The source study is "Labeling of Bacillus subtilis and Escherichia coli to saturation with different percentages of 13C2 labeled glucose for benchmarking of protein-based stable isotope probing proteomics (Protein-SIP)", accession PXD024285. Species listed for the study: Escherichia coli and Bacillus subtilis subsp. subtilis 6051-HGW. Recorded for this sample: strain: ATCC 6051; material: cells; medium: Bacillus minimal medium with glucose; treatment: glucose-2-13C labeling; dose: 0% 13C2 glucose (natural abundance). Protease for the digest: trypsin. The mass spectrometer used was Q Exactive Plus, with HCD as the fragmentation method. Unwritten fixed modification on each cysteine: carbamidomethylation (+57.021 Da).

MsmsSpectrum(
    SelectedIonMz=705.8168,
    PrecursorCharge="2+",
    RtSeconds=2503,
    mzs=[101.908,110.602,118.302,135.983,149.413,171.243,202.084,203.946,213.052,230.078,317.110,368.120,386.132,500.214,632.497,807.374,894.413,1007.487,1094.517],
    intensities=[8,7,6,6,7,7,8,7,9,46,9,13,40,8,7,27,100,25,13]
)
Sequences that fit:
  NDSSISTGTNQMR (prob. 90%)
PTMs: none
Calculated monoisotopic mass: 1409.6205 Da
Mass error: -1.0 ppm
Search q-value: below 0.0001
Protein: Flagellar hook-associated protein 2 (fliD, P39738)
Neutral mass: 1409.619 Da
Peaks accounted for:
  202.084 a2
  213.052 b2-NH3
  230.078 b2
  317.110 b3
  386.132 b4-H2O
  807.374 y7
  894.413 y8
  1007.487 y9
  1094.517 y10